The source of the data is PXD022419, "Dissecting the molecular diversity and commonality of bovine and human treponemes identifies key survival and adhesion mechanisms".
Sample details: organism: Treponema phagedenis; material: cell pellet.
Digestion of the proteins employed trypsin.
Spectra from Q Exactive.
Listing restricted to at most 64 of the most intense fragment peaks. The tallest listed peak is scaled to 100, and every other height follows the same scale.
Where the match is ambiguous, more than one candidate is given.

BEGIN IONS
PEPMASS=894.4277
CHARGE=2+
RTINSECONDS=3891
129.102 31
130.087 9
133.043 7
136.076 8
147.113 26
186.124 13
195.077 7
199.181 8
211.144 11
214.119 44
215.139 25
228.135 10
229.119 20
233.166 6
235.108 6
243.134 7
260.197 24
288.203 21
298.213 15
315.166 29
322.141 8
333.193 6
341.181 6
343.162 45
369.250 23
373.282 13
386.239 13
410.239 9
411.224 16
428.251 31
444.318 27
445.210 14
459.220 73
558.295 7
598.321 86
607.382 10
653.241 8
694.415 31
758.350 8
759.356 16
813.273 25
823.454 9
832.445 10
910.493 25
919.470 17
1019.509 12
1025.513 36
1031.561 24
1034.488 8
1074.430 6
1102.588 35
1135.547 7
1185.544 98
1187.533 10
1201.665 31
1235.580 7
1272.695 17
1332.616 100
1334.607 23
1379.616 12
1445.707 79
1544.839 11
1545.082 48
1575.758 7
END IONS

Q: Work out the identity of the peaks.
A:
129.10 → y1-H2O
130.09 → y1-NH3
133.04 → imm C(cam)
136.08 → imm Y
147.11 → y1
186.12 → a3
214.12 → b3
215.14 → internal-EL-CO
229.12 → internal-VE
235.11 → internal-YA
243.13 → internal-EL
260.20 → y2
298.21 → internal-AIL
315.17 → a4
322.14 → internal-SYA
343.16 → b4
373.28 → y3
444.32 → y4
607.38 → y5
694.42 → y6
823.45 → y7
910.49 → y8
1025.51 → y9
1185.54 → y10
1332.62 → y11
1445.71 → y12

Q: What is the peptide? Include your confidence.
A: GGVELFC[Carbamidomethyl]DSESYAILK
Probability: 0.99

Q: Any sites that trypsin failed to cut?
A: Missed cleavages: none.

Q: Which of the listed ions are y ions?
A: y1, y2, y3, y4, y5, y6, y7, y8, y9, y10, y11 and y12.